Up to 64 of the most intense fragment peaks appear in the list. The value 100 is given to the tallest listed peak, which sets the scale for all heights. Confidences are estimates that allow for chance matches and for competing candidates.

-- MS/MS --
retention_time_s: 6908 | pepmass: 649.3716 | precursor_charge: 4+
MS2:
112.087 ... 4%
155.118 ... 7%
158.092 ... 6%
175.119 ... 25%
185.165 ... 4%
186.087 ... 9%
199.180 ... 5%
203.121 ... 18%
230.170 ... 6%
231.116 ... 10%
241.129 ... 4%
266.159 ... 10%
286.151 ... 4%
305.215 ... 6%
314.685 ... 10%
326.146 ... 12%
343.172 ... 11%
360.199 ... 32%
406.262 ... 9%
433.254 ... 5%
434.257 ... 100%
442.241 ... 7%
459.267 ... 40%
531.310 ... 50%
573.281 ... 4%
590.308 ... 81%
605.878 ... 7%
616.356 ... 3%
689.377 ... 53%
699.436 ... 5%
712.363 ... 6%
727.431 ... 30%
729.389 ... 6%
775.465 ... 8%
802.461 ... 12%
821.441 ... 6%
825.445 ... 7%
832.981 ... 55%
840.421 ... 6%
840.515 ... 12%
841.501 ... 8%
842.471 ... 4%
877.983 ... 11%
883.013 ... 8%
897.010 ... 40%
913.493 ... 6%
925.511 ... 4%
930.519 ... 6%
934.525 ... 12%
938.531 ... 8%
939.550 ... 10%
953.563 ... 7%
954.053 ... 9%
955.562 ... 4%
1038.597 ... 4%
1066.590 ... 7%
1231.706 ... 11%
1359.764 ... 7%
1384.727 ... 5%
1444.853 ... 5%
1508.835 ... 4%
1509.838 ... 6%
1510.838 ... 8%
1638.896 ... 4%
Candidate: (tmtpro)-EPPVLITRPLEDQLVMVGQR (99%)
Theoretical neutral mass: 2593.4586 Da; Mass error: -0.5 ppm; Backbone bonds with an ion: 14 of 19; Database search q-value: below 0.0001; Protein's organism: Homo sapiens; Neutral mass: 2593.457 Da; Residues whose order the peaks leave open: P3-V4, T7-R8, P9-E11, G18-Q19
Explained peaks: 112.09 imm(R-NH3); 158.09 y1-NH3; 175.12 y1; 186.09 internal-GQ; 203.12 internal-VM-CO; 231.12 internal-VM; 286.15 y2-NH3; 305.22 whole tag; 343.17 y3-NH3; 360.20 y3; 406.26 a1; 434.26 b1; 442.24 y4-NH3; 459.27 y4; 531.31 b2; 573.28 y5-NH3; 590.31 y5; 605.88 b8(2+); 689.38 y6; 699.44 a4; 727.43 b4; 775.47 b11(2+); 802.46 y7; 821.44 y14(2+); 832.98 b12(2+); 840.52 b5; 877.98 y15(2+); 897.01 b13(2+); 913.49 y8-NH3; 925.51 y16-H2O(2+); 930.52 y8; 934.53 y16(2+); 1384.73 y12

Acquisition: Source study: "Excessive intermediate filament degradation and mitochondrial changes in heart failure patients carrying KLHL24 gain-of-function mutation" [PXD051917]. Taxon: Homo sapiens. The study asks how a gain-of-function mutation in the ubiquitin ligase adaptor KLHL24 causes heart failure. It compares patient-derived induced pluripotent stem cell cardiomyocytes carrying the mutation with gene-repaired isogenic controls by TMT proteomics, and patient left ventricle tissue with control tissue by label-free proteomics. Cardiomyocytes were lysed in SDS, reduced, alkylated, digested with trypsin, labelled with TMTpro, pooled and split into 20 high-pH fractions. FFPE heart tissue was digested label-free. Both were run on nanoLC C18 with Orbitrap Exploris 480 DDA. The proteins underwent trypsin digestion. The mass spectrometer used was Orbitrap Exploris 480, with HCD as the fragmentation method.